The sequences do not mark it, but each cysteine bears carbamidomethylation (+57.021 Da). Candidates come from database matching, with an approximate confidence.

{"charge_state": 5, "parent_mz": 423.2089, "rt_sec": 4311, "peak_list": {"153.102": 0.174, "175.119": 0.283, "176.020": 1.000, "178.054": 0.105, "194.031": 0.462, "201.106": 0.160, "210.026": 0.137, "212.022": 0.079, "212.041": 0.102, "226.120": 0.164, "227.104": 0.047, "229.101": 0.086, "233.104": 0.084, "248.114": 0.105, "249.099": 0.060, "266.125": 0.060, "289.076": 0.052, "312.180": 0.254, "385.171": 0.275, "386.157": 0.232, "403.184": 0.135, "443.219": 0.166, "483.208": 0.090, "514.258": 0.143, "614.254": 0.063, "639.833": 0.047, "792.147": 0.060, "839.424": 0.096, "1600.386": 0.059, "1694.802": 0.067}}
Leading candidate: QHHPMPQFNRPEVAMHR
Confidence in the match: 90%
Modifications: none
Formula: C91H138N32O23S2
Monoisotopic mass: 2111.0054 Da
Precursor mass error: +1.3 ppm
Matched intensity: 50%
Backbone bonds with an ion: 7 of 16
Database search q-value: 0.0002
Protein: Uncharacterized protein (LtaPh_2719700, A0A640KKQ5)
Location: 1191-1207
Protein's organism: Leishmania tarentolae
Observed mass: 2111.008 Da
Order not shown by the fragments: Q1-H2, P4-R10, P11-V13
Marked peaks:
175.119 y(1)
312.180 y(2)
443.219 y(3)
514.258 y(4)
839.424 y(7)
266.125 b(2)
403.184 b(3)
248.114 b(2)-H2O
249.099 b(2)-NH3
385.171 b(3)-H2O
386.157 b(3)-NH3
483.208 b(4)-NH3
614.254 b(5)-NH3
201.106 internal-PM-CO
226.120 internal-PQ
227.104 internal-PE
229.101 internal-PM

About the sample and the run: The study covers Leishmania tarentolae and Trypanosoma cruzi cruzi. Enzyme used for proteolysis: trypsin. The instrument used was Q Exactive.